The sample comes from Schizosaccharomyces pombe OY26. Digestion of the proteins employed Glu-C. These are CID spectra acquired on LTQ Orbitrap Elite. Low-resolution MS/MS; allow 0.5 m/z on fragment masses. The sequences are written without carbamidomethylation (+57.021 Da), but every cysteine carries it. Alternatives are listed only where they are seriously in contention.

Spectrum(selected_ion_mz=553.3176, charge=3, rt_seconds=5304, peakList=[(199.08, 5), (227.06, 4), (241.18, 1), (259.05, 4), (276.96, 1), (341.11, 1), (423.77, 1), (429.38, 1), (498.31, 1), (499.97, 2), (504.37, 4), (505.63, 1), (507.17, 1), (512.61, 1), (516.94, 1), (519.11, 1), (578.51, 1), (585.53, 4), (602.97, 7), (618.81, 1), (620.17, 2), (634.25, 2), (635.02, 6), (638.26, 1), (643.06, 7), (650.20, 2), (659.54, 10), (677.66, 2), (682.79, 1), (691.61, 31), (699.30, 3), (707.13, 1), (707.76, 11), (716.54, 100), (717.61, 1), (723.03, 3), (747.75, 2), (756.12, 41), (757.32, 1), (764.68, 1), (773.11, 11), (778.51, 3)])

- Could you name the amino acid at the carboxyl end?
  Residue: glutamate (E).

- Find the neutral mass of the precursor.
  M = (m/z − 1.00728) × 3 = 1656.931 Da.

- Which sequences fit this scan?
  LLNIRQFQRVIEE
Match probability: 0.99

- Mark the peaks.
    716.54 y11++
  756.12 b12++
  691.61 b11++
  707.76 y11-H2O++ or y11-NH3++
  773.11 y12++
  659.54 y10++
  602.97 y9++
  635.02 b10++
  199.08 a2
  227.06 b2
  585.53 b9++
  504.37 b12+++
  259.05 y2-H2O

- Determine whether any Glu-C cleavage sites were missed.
  1; cleavage was missed after E12.

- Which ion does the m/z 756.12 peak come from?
  mz=756.12; ion=b12++; description=the first 12 residues (LLNIRQFQRVIE), charge 2+